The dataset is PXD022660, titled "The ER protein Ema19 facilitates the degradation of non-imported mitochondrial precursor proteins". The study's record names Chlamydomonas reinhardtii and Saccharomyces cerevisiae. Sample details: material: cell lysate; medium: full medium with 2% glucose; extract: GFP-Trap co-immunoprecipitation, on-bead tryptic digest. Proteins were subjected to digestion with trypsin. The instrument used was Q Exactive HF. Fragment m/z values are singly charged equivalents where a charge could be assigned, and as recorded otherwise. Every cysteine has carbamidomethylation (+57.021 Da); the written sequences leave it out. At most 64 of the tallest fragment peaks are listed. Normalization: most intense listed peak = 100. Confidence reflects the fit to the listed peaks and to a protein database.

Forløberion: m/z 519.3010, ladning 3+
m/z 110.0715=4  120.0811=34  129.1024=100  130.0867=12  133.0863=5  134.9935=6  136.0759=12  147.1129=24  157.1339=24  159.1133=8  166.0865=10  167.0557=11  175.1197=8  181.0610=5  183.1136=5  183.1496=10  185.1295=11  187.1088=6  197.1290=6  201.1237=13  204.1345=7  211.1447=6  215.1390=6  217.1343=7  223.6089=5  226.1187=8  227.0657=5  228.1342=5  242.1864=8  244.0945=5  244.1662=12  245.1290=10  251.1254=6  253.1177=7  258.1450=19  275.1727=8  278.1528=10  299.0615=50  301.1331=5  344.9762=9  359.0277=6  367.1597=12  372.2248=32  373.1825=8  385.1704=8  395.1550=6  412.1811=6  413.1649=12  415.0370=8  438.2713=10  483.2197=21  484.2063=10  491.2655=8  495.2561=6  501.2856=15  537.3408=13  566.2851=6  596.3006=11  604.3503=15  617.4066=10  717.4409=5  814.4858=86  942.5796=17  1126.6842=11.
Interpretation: QDSVAIKPIINVMK (99%)
Modified residues: none | Elemental formula: C69H122N18O20S | Calculated monoisotopic mass: 1554.8803 Da | Precursor error: +0.5 ppm | Explained intensity: 45% | Backbone bonds with an ion: 8 of 13 | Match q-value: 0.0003 | From protein: ATP-dependent RNA helicase ROK1 (ROK1, P45818) | Protein positions: 479-492 | Order not fixed by the main ion series: Q1-D2, S3-I6, N11-V12
Ions assigned:
  147.11 y1
  278.15 y2
  491.27 y4
  604.35 y5
  717.44 y6
  814.49 y7
  942.58 y8
  438.27 y12^3+
  244.09 b2
  129.10 y1-H2O
  130.09 y1-NH3
  227.07 b2-NH3
  412.18 b4-H2O
  413.16 b4-NH3
  483.22 b5-H2O
  484.21 b5-NH3
  596.30 b6-H2O
  258.15 int SVA
  537.34 int PIINV